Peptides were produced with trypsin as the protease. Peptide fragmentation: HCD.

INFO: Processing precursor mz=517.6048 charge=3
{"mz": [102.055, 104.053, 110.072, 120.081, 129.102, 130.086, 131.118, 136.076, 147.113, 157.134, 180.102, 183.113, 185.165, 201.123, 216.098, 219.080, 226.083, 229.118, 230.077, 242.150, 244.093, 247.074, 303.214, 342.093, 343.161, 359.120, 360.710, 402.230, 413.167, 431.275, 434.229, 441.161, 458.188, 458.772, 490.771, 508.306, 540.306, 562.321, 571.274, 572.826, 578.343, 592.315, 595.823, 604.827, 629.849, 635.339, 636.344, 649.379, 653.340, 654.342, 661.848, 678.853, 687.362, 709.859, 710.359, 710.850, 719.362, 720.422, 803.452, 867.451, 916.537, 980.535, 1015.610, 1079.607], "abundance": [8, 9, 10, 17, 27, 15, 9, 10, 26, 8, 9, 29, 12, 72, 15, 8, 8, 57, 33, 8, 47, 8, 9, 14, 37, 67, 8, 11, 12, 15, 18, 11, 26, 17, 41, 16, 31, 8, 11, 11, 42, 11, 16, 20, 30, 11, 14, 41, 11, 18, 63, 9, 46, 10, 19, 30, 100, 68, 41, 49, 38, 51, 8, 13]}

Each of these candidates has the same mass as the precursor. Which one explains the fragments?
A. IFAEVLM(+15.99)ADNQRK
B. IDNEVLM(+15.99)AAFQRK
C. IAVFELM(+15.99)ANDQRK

B, i.e. IDNEVLM(+15.99)AAFQRK.

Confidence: 0.99
Identified fragments:
  147.11 y1+
  303.21 y2+
  431.28 y3+
  578.34 y4+
  649.38 y5+
  720.42 y6+
  360.71 y6++
  867.45 y7+
  434.23 y7++
  980.54 y8+
  490.77 y8++
  1079.61 y9+
  540.31 y9++
  604.83 y10++
  661.85 y11++
  719.36 y12++
  229.12 b2+
  343.16 b3+
  571.27 b5+
  129.10 y1-H2O+
  130.09 y1-NH3+
  803.45 y7-CH4SO+
  402.23 y7-CH4SO++
  916.54 y8-CH4SO+
  458.77 y8-CH4SO++
  1015.61 y9-CH4SO+
  508.31 y9-CH4SO++
  572.83 y10-CH4SO++
  595.82 y10-H2O++
  629.85 y11-CH4SO++
  653.34 y11-NH3++
  687.36 y12-CH4SO++
  710.36 y12-H2O++
  710.85 y12-NH3++
  201.12 a2+
  216.10 int. NE-CO
  219.08 int. M(+15.99)A
  226.08 int. NE-H2O
  230.08 int. DN
  244.09 int. NE
  359.12 int. DNE
  458.19 int. DNEV
  102.06 Imm-E
  104.05 Imm-M
  120.08 Imm-F